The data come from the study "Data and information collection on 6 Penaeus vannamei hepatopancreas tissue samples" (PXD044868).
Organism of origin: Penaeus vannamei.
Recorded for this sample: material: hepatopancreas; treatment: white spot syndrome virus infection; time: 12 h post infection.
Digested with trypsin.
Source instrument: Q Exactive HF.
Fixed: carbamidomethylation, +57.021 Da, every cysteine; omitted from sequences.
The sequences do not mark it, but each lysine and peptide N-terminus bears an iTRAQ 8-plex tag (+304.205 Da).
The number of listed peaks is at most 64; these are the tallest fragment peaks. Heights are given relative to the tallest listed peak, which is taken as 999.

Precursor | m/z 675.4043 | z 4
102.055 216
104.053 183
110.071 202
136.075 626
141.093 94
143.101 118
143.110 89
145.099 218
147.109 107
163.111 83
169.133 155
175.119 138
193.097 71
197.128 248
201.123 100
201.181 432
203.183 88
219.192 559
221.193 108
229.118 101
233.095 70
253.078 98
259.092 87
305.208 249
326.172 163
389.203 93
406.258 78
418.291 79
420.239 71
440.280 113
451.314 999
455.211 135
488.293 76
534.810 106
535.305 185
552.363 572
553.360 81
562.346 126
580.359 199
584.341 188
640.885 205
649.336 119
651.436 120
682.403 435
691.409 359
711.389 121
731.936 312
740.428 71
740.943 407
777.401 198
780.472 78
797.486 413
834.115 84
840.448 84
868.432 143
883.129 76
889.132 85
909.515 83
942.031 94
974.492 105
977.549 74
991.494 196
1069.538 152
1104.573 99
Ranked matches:
1. DDKTVITVLPVEEVTK (99%)
Chemical formula: C100[13C]21H208N27[15N]3O37
Error: -1.9 ppm
Protein's organism: Penaeus vannamei
Measured neutral mass: 2697.588 Da
Order taken from the database: D2-T4, P10-V11
Peak assignments: 451.314 is y_1+, 552.363 is y_2+, 682.403 is b_7-H2O++, 797.486 is b_9++, 740.943 is b_8++, 691.409 is b_7++, 731.936 is b_8-H2O++, 102.055 is imm E, 640.885 is b_6++, 584.341 is b_5++, 326.172 is int(PVE), 455.211 is int(PVEE), 651.436 is y_3+, 534.810 is b_4++, 909.515 is y_5+, 780.472 is y_4+, 420.239 is b_1+